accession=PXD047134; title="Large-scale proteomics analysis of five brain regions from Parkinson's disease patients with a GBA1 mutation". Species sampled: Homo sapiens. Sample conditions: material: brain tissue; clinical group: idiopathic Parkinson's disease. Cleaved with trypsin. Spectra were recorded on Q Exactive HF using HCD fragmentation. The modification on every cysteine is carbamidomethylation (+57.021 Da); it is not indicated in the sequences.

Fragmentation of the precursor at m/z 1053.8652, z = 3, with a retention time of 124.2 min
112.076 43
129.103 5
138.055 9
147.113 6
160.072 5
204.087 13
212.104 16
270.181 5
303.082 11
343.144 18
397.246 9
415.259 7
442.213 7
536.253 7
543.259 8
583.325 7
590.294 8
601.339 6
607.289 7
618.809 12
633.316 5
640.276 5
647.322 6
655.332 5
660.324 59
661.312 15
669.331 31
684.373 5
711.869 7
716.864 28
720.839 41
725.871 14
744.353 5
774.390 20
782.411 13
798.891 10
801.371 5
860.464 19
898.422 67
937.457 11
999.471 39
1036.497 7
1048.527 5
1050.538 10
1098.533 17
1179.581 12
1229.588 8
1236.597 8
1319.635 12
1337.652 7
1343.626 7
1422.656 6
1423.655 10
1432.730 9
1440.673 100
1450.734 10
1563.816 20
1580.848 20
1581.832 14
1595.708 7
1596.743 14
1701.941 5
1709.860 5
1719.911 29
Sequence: ALSDHHIYLEGTLLK[+27.9949]PNMVTPGHACTQK
Match confidence: 90%
Mods: formylation on K15
Formula: C138H219N39O42S2
Precursor mass error: +3.1 ppm
Matched intensity: 78%
Backbone bonds with an ion: 20 of 27
Species: Homo sapiens
Labelled peaks: 129.103 = y1-18, 147.113 = y1, 212.104 = internal-PN, 270.181 = internal-LK[+27.9949], 343.144 = internal-PNM, 442.213 = internal-PNMV, 536.253 = y4, 543.259 = internal-PNMVT, 590.294 = b10(2+), 607.289 = y5, 618.809 = b11(2+), 633.316 = a6, 660.324 = b12-18(2+), 661.312 = b6, 669.331 = b12(2+), 716.864 = b13-18(2+), 720.839 = y13(2+), 725.871 = b13(2+), 744.353 = y6, 774.390 = b7, 782.411 = b14(2+), 798.891 = y14(2+), 801.371 = y7, 860.464 = b15(2+), 898.422 = y8, 937.457 = b8, 999.471 = y9, 1050.538 = b9, 1098.533 = y10, 1179.581 = b10, 1229.588 = y11, 1236.597 = b11, 1319.635 = b12-18, 1337.652 = b12, 1343.626 = y12, 1422.656 = y13-18, 1423.655 = y13-17, 1432.730 = b13-18, 1440.673 = y13, 1450.734 = b13, 1563.816 = b14, 1709.860 = y15, 1719.911 = b15